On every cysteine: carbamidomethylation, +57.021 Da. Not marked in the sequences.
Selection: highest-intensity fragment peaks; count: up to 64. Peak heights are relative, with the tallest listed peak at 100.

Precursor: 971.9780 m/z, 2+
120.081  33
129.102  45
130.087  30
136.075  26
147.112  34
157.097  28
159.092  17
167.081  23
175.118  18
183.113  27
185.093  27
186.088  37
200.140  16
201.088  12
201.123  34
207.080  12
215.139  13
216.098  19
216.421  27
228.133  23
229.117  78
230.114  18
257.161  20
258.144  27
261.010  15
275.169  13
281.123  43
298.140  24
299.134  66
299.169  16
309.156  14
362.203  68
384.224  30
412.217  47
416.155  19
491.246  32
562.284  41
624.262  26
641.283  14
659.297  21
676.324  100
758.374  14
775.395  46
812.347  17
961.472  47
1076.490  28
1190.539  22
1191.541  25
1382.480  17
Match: LDLPSNLNDWVNAESQK 0.99
Modified residues: none
Chemical formula: C84H131N23O30
Error: -0.9 ppm
Cleavages seen: 11 of 16
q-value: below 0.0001
Source protein: Uncharacterized protein (PMIP06, B1VJ44)
Measured neutral mass: 1941.941 Da
Residues whose order the peaks leave open: L1-D2, L3-L7
Peak identities: 129.102 -> y1-H2O; 130.087 -> y1-NH3; 147.112 -> y1; 157.097 -> int. PS-CO; 159.092 -> imm W; 167.081 -> int. PS-H2O; 185.093 -> int. PS; 186.088 -> int. NA; 200.140 -> int. NL-CO; 201.088 -> int. AE; 201.123 -> a2; 216.098 -> int. SQ; 228.133 -> int. NL; 229.117 -> b2; 257.161 -> y2-H2O; 258.144 -> y2-NH3; 275.169 -> y2; 281.123 -> int. PSN-H2O; 299.134 -> int. PSN; 362.203 -> y3; 412.217 -> int. LPSN; 416.155 -> int. NDW; 491.246 -> y4; 562.284 -> y5; 641.283 -> int. PSNLND; 659.297 -> y6-NH3; 676.324 -> y6; 775.395 -> y7; 961.472 -> y8; 1076.490 -> y9; 1190.539 -> y10; 1191.541 -> y10 isotope

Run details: The study covers Candida albicans and Proteus mirabilis HI4320. Conditions of this sample: strain: HI4320; medium: KBM cell culture medium; treatment: none (unconditioned medium); time: 5 h. Protease for the digest: trypsin. Data were collected on Q Exactive HF.